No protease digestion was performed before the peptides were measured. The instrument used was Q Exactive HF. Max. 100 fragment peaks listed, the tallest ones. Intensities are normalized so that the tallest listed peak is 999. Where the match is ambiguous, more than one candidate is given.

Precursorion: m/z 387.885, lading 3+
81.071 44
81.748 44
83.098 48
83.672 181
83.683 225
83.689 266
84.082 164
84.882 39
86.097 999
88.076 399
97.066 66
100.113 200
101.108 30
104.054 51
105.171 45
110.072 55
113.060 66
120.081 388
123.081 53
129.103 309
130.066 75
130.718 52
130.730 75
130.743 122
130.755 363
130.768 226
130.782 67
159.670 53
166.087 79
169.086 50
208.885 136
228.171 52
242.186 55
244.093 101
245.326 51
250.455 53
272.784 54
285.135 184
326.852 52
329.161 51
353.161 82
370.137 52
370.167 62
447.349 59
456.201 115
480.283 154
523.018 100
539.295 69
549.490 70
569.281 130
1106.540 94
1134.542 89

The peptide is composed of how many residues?
Residue count: 10.

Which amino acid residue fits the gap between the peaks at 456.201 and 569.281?
The difference is 113.080, which corresponds to leucine or isoleucine (L/I), residue mass 113.084.

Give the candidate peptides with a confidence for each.
FHGNIIKVSF
Confidence: secure, 99%

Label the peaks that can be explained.
84.082 -> immonium K-NH3, 86.097 -> immonium L/I, 101.108 -> immonium K, 110.072 -> immonium H, 120.081 -> immonium F, 166.087 -> y1, 285.135 -> b2, 456.201 -> b4, 480.283 -> y4, 569.281 -> b5